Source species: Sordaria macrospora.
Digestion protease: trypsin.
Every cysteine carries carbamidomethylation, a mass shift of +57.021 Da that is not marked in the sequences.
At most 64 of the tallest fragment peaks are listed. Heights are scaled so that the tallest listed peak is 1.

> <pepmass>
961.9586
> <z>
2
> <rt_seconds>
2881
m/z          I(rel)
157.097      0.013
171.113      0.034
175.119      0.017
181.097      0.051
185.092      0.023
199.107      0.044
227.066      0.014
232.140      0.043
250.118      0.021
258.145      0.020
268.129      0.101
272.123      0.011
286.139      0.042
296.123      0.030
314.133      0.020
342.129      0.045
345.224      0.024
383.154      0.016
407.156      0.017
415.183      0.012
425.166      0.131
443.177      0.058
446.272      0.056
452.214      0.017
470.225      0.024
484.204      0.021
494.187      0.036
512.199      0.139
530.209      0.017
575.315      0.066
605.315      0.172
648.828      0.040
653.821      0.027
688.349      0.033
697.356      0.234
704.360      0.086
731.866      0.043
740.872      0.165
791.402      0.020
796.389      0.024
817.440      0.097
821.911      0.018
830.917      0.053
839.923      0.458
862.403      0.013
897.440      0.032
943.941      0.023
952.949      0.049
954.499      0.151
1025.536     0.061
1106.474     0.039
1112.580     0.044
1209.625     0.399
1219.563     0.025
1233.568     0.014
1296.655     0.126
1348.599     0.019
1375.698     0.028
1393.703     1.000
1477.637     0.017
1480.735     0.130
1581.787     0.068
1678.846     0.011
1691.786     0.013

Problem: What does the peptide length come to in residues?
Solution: Its length is 18 residues.

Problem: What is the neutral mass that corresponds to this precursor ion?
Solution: The neutral mass is 1921.903 Da, from (m/z − 1.00728) × 2.

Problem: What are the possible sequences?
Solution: [Acetyl]-SDPTSPSPSAHLEETLGR
Confidence: very high, 99%

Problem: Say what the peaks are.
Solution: {"157.097": "internal SP-CO", "171.113": "internal LG", "175.119": "y1", "181.097": "internal PT-H2O", "185.092": "internal SP", "199.107": "internal PT", "227.066": "b2-H2O", "232.140": "y2", "268.129": "internal PTS-H2O", "272.123": "internal SPS", "286.139": "internal PTS", "314.133": "a3", "342.129": "b3", "345.224": "y3", "415.183": "a4", "425.166": "b4-H2O", "443.177": "b4", "446.272": "y4", "470.225": "internal PTSPS", "512.199": "b5-H2O", "530.209": "b5", "575.315": "y5", "605.315": "y11++", "648.828": "y12++", "688.349": "y13-H2O++", "697.356": "y13++", "704.360": "y6", "731.866": "y14-H2O++", "740.872": "y14++", "791.402": "y15++", "817.440": "y7", "830.917": "y16-H2O++", "839.923": "y16++", "897.440": "y17++", "952.949": "precursor-H2O++", "954.499": "y8", "1025.536": "y9", "1106.474": "b11", "1209.625": "y11", "1219.563": "b12", "1296.655": "y12", "1348.599": "b13", "1375.698": "y13-H2O", "1393.703": "y13", "1477.637": "b14", "1480.735": "y14", "1581.787": "y15", "1678.846": "y16", "1691.786": "b16"}